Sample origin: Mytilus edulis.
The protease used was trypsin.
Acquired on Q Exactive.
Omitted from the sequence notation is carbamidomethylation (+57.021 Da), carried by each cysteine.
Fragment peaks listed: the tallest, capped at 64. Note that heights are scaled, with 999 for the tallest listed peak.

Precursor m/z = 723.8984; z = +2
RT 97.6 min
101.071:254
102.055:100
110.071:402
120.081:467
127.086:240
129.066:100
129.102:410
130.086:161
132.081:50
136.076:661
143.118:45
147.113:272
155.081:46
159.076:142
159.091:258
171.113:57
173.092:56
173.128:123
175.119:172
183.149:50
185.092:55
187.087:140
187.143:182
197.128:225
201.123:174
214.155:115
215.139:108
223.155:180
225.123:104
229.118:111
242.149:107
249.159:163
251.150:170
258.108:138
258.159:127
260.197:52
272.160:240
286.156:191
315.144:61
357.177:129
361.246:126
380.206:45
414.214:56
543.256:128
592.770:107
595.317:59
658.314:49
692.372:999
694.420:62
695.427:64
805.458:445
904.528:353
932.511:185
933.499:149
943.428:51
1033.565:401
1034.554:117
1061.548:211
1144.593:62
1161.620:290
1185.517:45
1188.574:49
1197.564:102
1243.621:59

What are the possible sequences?
#1 VWQEVLPGSIYR, fairly high

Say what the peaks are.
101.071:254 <immonium Q>
102.055:100 <immonium E>
110.071:402 <unknown>
120.081:467 <unknown>
127.086:240 <unknown>
129.066:100 <unknown>
129.102:410 <unknown>
130.086:161 <unknown>
132.081:50 <unknown>
136.076:661 <immonium Y>
143.118:45 <unknown>
147.113:272 <unknown>
155.081:46 <unknown>
159.076:142 <unknown>
159.091:258 <immonium W>
171.113:57 <unknown>
173.092:56 <unknown>
173.128:123 <unknown>
175.119:172 <y1>
183.149:50 <unknown>
185.092:55 <unknown>
187.087:140 <unknown>
187.143:182 <unknown>
197.128:225 <unknown>
201.123:174 <unknown>
214.155:115 <unknown>
215.139:108 <unknown>
223.155:180 <unknown>
225.123:104 <unknown>
229.118:111 <unknown>
242.149:107 <unknown>
249.159:163 <unknown>
251.150:170 <unknown>
258.108:138 <unknown>
258.159:127 <a2>
260.197:52 <unknown>
272.160:240 <unknown>
286.156:191 <b2>
315.144:61 <unknown>
357.177:129 <int QEV>
361.246:126 <unknown>
380.206:45 <unknown>
414.214:56 <b3>
543.256:128 <b4>
592.770:107 <unknown>
595.317:59 <y5>
658.314:49 <unknown>
692.372:999 <y6>
694.420:62 <unknown>
695.427:64 <unknown>
805.458:445 <y7>
904.528:353 <y8>
932.511:185 <unknown>
933.499:149 <unknown>
943.428:51 <unknown>
1033.565:401 <y9>
1034.554:117 <unknown>
1061.548:211 <unknown>
1144.593:62 <y10-NH3>
1161.620:290 <y10>
1185.517:45 <unknown>
1188.574:49 <unknown>
1197.564:102 <unknown>
1243.621:59 <unknown>

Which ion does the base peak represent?
m/z 692.372 is labelled y6, which refers to the last 6 residues (PGSIYR), charge 1+.

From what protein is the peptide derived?
ZW10 (MEDL_68820, A0A8S3VM84), residues 615 to 626.

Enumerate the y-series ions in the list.
y1, y5, y6, y7, y8, y9 and y10.

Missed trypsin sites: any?
Zero.